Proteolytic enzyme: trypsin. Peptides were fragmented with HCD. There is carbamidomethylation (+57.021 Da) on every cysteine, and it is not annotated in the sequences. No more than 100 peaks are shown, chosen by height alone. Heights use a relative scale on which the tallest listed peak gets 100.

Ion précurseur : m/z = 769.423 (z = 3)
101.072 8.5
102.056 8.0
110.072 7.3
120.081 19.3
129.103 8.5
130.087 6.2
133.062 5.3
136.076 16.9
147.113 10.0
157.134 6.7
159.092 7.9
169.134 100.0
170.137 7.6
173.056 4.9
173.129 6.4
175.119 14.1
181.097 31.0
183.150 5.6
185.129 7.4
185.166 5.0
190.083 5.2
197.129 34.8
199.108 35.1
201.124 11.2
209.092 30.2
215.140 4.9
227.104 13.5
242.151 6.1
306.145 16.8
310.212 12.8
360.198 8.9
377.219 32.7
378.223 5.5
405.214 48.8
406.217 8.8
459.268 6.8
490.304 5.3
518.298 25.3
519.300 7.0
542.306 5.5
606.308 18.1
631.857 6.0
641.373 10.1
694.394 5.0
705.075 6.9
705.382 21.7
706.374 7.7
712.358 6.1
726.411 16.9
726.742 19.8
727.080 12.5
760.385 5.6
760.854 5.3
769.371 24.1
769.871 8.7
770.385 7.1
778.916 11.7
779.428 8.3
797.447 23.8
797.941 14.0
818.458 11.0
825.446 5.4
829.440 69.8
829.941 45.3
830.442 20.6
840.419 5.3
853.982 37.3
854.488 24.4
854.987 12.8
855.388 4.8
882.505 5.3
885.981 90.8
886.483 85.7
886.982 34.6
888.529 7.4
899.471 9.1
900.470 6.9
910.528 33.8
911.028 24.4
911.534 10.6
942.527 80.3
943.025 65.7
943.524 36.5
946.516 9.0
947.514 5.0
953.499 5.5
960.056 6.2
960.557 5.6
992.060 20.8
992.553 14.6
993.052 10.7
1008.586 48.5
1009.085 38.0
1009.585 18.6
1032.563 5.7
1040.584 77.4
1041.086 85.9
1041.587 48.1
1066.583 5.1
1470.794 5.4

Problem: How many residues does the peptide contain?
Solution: Peptide length = 20 residues.

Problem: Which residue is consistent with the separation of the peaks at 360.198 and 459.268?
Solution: The interval measures 99.070 and matches valine (V), residue mass 99.068.

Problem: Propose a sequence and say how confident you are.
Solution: EPPVLITRPLEDQLVM[Oxidation]VGQR
Confidence: 99%

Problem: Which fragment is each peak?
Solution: immonium Q at 101.072; a1 at 102.056; internal PV-CO at 169.134; internal PV-CO M+1 at 170.137; y1 at 175.119; internal PV at 197.129; a2 at 199.108; b2-H2O at 209.092; internal IT at 215.140; b2 at 227.104; internal QL at 242.151; b3-H2O at 306.145; internal PVL at 310.212; y3 at 360.198; b4-H2O at 405.214; b4-H2O M+1 at 406.217; y4 at 459.268; b5-H2O at 518.298; b5-H2O M+1 at 519.300; y5-CH4SO at 542.306; y5 at 606.308; y6-CH4SO at 641.373; y19^3+ at 726.411; y19^3+ M+1 at 726.742; y19^3+ M+2 at 727.080; y13^2+ at 778.916; y14-CH4SO^2+ at 797.447; y14-CH4SO^2+ M+1 at 797.941; y7 at 818.458; y14^2+ at 829.440; y14^2+ M+1 at 829.941; y14^2+ M+2 at 830.442; y15-CH4SO^2+ at 853.982; y15-CH4SO^2+ M+1 at 854.488; y15-CH4SO^2+ M+2 at 854.987; y15^2+ at 885.981; y15^2+ M+1 at 886.483; y15^2+ M+2 at 886.982; b8-H2O at 888.529; y16-CH4SO^2+ at 910.528; y16-CH4SO^2+ M+1 at 911.028; y16-CH4SO^2+ M+2 at 911.534; y16^2+ at 942.527; y16^2+ M+1 at 943.025; y16^2+ M+2 at 943.524; y8 at 946.516; y8 M+1 at 947.514; y17-CH4SO^2+ at 960.056; y17-CH4SO^2+ M+1 at 960.557; y17^2+ at 992.060; y17^2+ M+1 at 992.553; y17^2+ M+2 at 993.052; y18-CH4SO^2+ at 1008.586; y18-CH4SO^2+ M+1 at 1009.085; y18-CH4SO^2+ M+2 at 1009.585; y18^2+ at 1040.584; y18^2+ M+1 at 1041.086; y18^2+ M+2 at 1041.587; b19^2+ at 1066.583; b13-H2O at 1470.794